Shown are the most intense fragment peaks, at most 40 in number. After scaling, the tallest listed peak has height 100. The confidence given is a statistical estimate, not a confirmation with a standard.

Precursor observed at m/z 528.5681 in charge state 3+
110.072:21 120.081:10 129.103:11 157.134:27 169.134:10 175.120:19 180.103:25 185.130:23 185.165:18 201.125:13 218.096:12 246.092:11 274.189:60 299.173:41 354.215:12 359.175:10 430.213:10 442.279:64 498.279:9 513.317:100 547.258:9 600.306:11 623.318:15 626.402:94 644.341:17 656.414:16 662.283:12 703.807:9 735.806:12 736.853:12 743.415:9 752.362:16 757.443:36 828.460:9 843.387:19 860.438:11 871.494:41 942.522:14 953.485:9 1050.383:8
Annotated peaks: 175.12 [y1 +R] | 274.19 [y2 +V] | 623.32 [y5 +SFD] | 752.36 [y6 +E] | 547.26 [y9(2+) +FGH] | 662.28 [y11(2+) +DD] | 735.81 [y12(2+) +M[+15.9949]] | 703.81 [y12-CH4SO(2+)] | 110.07 [immonium H] | 120.08 [immonium F]
ID: LM[+15.9949]DDFGHESFDVR
Match confidence: near certain
PTMs: oxidation on M2 | Intensity explained: 21% | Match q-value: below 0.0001 | Protein match: DUF2193 domain-containing protein (MMP0961, Q6LYM9) | Species: Methanococcus maripaludis | Neutral mass: 1582.682 Da | Residues whose order the peaks leave open: F5-H7, S9-D11

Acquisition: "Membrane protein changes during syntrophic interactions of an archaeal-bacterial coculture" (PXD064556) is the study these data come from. Organisms in this study: Nitratidesulfovibrio vulgaris str. Hildenborough and Methanococcus maripaludis S2. Recorded for this sample: material: whole cells; medium: CCMA medium, anaerobic, 37 °C; time: stationary phase. Peptides were produced with trypsin as the protease. Data were collected with HCD fragmentation on Orbitrap Exploris 480.